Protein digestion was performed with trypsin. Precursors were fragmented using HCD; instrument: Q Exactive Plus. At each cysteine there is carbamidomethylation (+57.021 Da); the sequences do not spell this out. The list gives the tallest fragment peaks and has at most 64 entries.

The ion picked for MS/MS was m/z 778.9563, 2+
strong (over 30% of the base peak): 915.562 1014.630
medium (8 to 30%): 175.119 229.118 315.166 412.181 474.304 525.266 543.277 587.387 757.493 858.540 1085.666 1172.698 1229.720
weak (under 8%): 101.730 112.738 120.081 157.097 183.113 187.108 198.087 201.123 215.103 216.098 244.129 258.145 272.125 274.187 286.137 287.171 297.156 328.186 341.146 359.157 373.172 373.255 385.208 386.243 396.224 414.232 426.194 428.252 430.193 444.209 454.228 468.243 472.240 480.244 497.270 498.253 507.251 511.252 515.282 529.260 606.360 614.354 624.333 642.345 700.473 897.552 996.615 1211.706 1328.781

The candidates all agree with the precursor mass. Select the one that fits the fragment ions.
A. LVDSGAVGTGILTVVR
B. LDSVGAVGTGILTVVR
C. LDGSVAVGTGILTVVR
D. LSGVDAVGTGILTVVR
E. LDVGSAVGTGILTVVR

LDVGSAVGTGILTVVR, option E.

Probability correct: 0.99
Ion assignments: 175.119 = y(1); 274.187 = y(2); 373.255 = y(3); 474.304 = y(4); 587.387 = y(5); 700.473 = y(6); 757.493 = y(7); 858.540 = y(8); 915.562 = y(9); 1014.630 = y(10); 1085.666 = y(11); 1172.698 = y(12); 1229.720 = y(13); 1328.781 = y(14); 229.118 = b(2); 328.186 = b(3); 385.208 = b(4); 472.240 = b(5); 543.277 = b(6); 642.345 = b(7); 897.552 = y(9)-H2O; 996.615 = y(10)-H2O; 1211.706 = y(13)-H2O; 606.360 = y(13)-H2O++; 454.228 = b(5)-H2O; 525.266 = b(6)-H2O; 624.333 = b(7)-H2O; 201.123 = a(2); 515.282 = a(6); 614.354 = a(7); 157.097 = int. VG; 187.108 = int. DV-CO; 198.087 = int. GSA-H2O; 215.103 = int. DV; 216.098 = int. GSA; 244.129 = int. VGS; 258.145 = int. SAV; 272.125 = int. DVG; 315.166 = int. VGSA; 359.157 = int. DVGS